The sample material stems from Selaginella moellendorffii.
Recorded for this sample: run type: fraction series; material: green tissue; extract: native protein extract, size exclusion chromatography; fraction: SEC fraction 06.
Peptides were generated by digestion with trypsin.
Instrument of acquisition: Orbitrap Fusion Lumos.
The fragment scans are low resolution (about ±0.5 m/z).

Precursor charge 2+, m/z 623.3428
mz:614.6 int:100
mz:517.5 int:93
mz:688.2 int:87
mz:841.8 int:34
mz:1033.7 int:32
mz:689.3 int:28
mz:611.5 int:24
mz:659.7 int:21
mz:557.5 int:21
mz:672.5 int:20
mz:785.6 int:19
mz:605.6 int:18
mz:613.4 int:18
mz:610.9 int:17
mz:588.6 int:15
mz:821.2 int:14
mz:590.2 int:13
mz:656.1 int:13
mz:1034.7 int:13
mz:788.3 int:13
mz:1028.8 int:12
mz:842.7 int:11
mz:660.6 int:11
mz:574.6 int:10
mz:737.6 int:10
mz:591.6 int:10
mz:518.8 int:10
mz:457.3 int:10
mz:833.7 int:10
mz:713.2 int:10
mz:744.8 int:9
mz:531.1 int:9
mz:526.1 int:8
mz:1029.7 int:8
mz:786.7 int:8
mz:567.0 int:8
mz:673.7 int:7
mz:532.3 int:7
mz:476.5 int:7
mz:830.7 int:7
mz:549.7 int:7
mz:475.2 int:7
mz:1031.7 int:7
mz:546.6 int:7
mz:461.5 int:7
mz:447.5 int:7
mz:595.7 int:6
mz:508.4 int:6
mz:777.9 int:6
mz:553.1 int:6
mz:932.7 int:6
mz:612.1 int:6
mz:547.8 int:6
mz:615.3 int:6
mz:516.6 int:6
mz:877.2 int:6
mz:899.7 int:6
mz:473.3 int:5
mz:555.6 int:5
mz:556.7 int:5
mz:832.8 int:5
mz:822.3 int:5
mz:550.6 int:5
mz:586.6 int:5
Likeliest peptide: IVTM(ox)LDPLEAK (0.99)
Modifications: oxidation on M4; Formula: C55H96N12O18S; Calculated monoisotopic mass: 1244.6686 Da; Bond coverage: 8 of 10; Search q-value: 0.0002; Source protein: Uncharacterized protein (SELMODRAFT_166160, D8QWM5); Species: Selaginella moellendorffii; Residues whose order the peaks leave open: P7-L8, A10-K11
What each peak is: 614.6 [prec-H2O^2], 517.5 [y9^2], 1033.7 [y9], 557.5 [y5], 672.5 [y6], 785.6 [y7], 1034.7 [y9 M+1], 1028.8 [b9], 574.6 [b5], 1029.7 [b9 M+1], 567.0 [y10^2], 673.7 [y6 M+1], 461.5 [b4], 932.7 [y8], 899.7 [b8]